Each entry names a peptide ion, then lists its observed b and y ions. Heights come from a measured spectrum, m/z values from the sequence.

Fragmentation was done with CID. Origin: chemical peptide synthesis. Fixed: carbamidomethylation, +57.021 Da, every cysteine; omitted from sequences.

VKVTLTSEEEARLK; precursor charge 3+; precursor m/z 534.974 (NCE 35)
164.123	0.1 [b3++]
228.171	6.5 [b2+]
244.171	0.6 [y4++]
260.197	0.7 [y2+]
271.189	0.1 [b5++]
308.692	0.3 [y5++]
327.239	3.4 [b3+]
365.229	0.2 [b7++]
373.214	1.1 [y6++]
416.298	1.4 [y3+]
428.287	1.2 [b4+]
437.735	1.2 [y7++]
481.251	1.6 [y8++]
487.335	2.8 [y4+]
494.271	0.3 [b9++]
541.371	0.5 [b5+]
558.793	0.4 [b10++]
588.317	5.9 [y10++]
594.311	0.3 [b11++]
616.378	2.8 [y5+]
638.841	22.8 [y11++]
642.419	0.9 [b6+]
672.362	1.9 [b12++]
688.375	100.0 [y12++]
728.904	1.9 [b13++]
729.451	2.2 [b7+]
745.420	2.5 [y6+]
752.422	11.3 [y13++]
858.493	0.8 [b8+]
874.463	0.7 [y7+]
961.495	1.1 [y8+]
987.536	0.4 [b9+]
1062.543	0.8 [y9+]
1116.578	0.6 [b10+]
1175.627	0.3 [y10+]

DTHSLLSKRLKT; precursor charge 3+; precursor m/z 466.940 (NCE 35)
181.126	0.6 [y3++]
217.082	11.8 [b2+]
221.090	0.3 [b4++]
248.160	1.4 [y2+]
259.176	1.4 [y4++]
323.224	0.8 [y5++]
334.174	1.2 [b6++]
354.141	11.1 [b3+]
361.245	5.3 [y3+]
366.740	12.0 [y6++]
377.690	5.0 [b7++]
423.282	64.5 [y7++]
479.824	13.9 [y8++]
517.346	6.3 [y4+]
519.788	2.3 [b9++]
523.340	97.8 [y9++]
554.257	5.6 [b5+]
591.870	100.0 [y10++]
640.378	87.9 [b11++]
642.393	2.4 [y11++]
645.441	3.3 [y5+]
667.341	3.5 [b6+]
732.473	10.1 [y6+]
754.373	1.7 [b7+]
845.557	1.7 [y7+]
882.468	0.7 [b8+]
958.641	1.1 [y8+]
1045.673	0.1 [y9+]

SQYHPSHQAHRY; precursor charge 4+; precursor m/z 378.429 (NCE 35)
182.081	0.4 [y1+]
182.764	0.1 [y4+++]
216.098	9.6 [b2+]
225.450	0.3 [y5+++]
238.124	0.7 [y3++]
258.614	1.8 [b4++]
279.793	0.2 [b7+++]
300.147	1.6 [y7+++]
322.479	1.4 [b8+++]
332.498	37.1 [y8+++]
337.672	2.6 [y5++]
338.182	1.1 [y2+]
346.158	1.5 [b9+++]
350.656	0.1 [b6++]
378.185	0.4 [y9+++]
379.161	0.1 [b3+]
391.844	0.1 [b10+++]
406.202	1.5 [y6++]
419.186	1.4 [b7++]
432.539	100.0 [y10+++]
449.718	3.4 [y7++]
475.225	7.5 [y11+++]
475.241	7.5 [y3+]
483.215	1.0 [b8++]
498.244	24.9 [y8++]
516.220	3.1 [b4+]
518.733	0.2 [b9++]
546.278	1.2 [y4+]
587.263	0.1 [b10++]
674.337	0.2 [y5+]
700.305	0.1 [b6+]

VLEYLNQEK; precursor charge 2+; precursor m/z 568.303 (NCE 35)
213.160	29.1 [b2+]
276.155	4.2 [y2+]
316.174	1.5 [y5++]
342.202	15.9 [b3+]
397.706	0.2 [y6++]
404.214	6.7 [y3+]
462.227	7.3 [y7++]
505.266	11.5 [b4+]
518.257	38.3 [y4+]
618.350	16.6 [b5+]
631.341	27.0 [y5+]
732.393	2.7 [b6+]
794.404	57.1 [y6+]
860.451	3.8 [b7+]
923.447	100.0 [y7+]
989.494	4.4 [b8+]
1036.531	4.1 [y8+]

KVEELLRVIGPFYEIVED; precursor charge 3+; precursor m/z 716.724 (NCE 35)
228.171	0.5 [b2+]
263.087	6.8 [y2+]
300.174	0.1 [b5++]
357.213	0.3 [b3+]
362.156	3.4 [y3+]
434.766	0.7 [b7++]
475.240	1.5 [y4+]
484.300	1.3 [b8++]
486.256	0.2 [b4+]
540.842	4.9 [b9++]
569.353	1.6 [b10++]
599.340	0.6 [b5+]
604.282	2.1 [y5+]
691.414	3.4 [b12++]
712.424	0.1 [b6+]
767.346	0.9 [y6+]
772.945	6.6 [b13++]
775.417	0.3 [y13++]
837.467	18.4 [b14++]
868.525	0.2 [b7+]
894.009	48.7 [b15++]
914.414	0.2 [y7+]
943.543	100.0 [b16++]
961.001	0.4 [y16++]
967.594	0.1 [b8+]
1008.064	14.2 [b17++]
1010.536	0.5 [y17++]
1011.467	0.6 [y8+]
1068.488	2.5 [y9+]
1080.678	0.4 [b9+]
1137.699	0.2 [b10+]
1181.573	0.3 [y10+]
1234.752	0.1 [b11+]
1280.641	0.2 [y11+]

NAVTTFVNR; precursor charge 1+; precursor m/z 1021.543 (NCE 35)
285.156	6.3 [b3+]
289.162	9.5 [y2+]
386.203	26.2 [b4+]
388.230	48.2 [y3+]
487.251	14.7 [b5+]
535.299	100.0 [y4+]
634.320	98.5 [b6+]
636.346	75.9 [y5+]
733.388	45.6 [b7+]
737.394	61.9 [y6+]
836.462	44.6 [y7+]
847.431	6.8 [b8+]
907.500	70.9 [y8+]

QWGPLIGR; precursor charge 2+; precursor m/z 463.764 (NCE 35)
175.119	1.7 [y1+]
232.140	100.0 [y2+]
278.184	8.9 [y5++]
306.695	5.7 [y6++]
315.145	9.5 [b2+]
345.224	18.6 [y3+]
372.167	1.8 [b3+]
399.735	1.7 [y7++]
458.309	4.5 [y4+]
555.361	8.3 [y5+]
582.303	0.3 [b5+]
612.383	25.7 [y6+]
695.388	1.5 [b6+]
752.409	0.2 [b7+]
798.462	0.6 [y7+]

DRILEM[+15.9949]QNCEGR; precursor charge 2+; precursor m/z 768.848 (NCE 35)
232.140	4.8 [y2+]
272.135	2.3 [b2+]
361.183	1.1 [y3+]
382.161	0.1 [y6++]
385.219	1.0 [b3+]
387.694	0.1 [b6++]
455.679	0.3 [y7++]
498.303	3.0 [b4+]
508.745	0.5 [b8++]
520.200	0.2 [y8++]
521.214	3.3 [y4+]
576.742	0.4 [y9++]
588.760	0.5 [b9++]
627.346	22.6 [b5+]
633.284	0.8 [y10++]
635.257	3.0 [y5+]
653.282	0.9 [b10++]
711.335	100.0 [y11++]
763.315	0.1 [y6+]
774.381	0.5 [b6+]
902.440	1.9 [b7+]
910.351	16.9 [y7+]
1016.483	1.8 [b8+]
1039.393	3.7 [y8+]
1152.477	2.0 [y9+]
1176.514	1.3 [b9+]
1265.561	3.0 [y10+]
1305.556	9.1 [b10+]
1362.578	1.8 [b11+]

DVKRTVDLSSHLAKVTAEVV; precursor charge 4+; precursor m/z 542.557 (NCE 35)
167.104	0.1 [b4+++]
200.787	0.6 [b5+++]
215.103	0.4 [b2+]
217.155	1.9 [y2+]
250.153	0.1 [b4++]
272.152	0.2 [b7+++]
343.198	0.3 [b3+]
346.197	0.1 [y3+]
350.211	0.3 [b6++]
356.213	0.2 [y10+++]
367.868	0.2 [b10+++]
373.226	0.1 [y7++]
385.224	0.2 [y11+++]
407.725	1.5 [b7++]
413.554	2.2 [b11+++]
417.234	0.3 [y4+]
451.249	2.1 [b12+++]
464.267	0.7 [b8++]
465.287	0.9 [y9++]
474.928	1.3 [b13+++]
490.272	0.6 [y14+++]
499.299	0.6 [b4+]
507.783	0.5 [b9++]
517.626	1.4 [b14+++]
518.282	0.4 [y5+]
523.294	2.3 [y15+++]
533.816	3.7 [y10++]
550.649	0.7 [b15+++]
551.299	0.7 [b10++]
556.977	0.1 [y16+++]
577.332	0.3 [y11++]
584.332	2.4 [b16+++]
600.346	0.8 [b5+]
608.011	2.4 [b17+++]
617.350	2.4 [y6+]
619.828	3.9 [b11++]
620.848	1.9 [y12++]
651.709	52.5 [y18+++]
676.370	2.4 [b12++]
677.390	0.7 [y13++]
684.732	100.0 [y19+++]
699.415	1.6 [b6+]
711.889	3.8 [b13++]
745.445	4.7 [y7+]
775.936	1.5 [b14++]
784.438	0.2 [y15++]
814.442	1.2 [b7+]
816.483	1.8 [y8+]
825.470	1.8 [b15++]
875.994	1.1 [b16++]
911.513	0.3 [b17++]
913.013	0.1 [y17++]
927.526	0.2 [b8+]
929.567	0.3 [y9+]
976.034	1.6 [b18++]
977.060	0.6 [y18++]
1014.558	0.1 [b9+]
1101.590	0.1 [b10+]
1238.649	0.1 [b11+]
1240.690	0.1 [y12+]
1351.733	0.1 [b12+]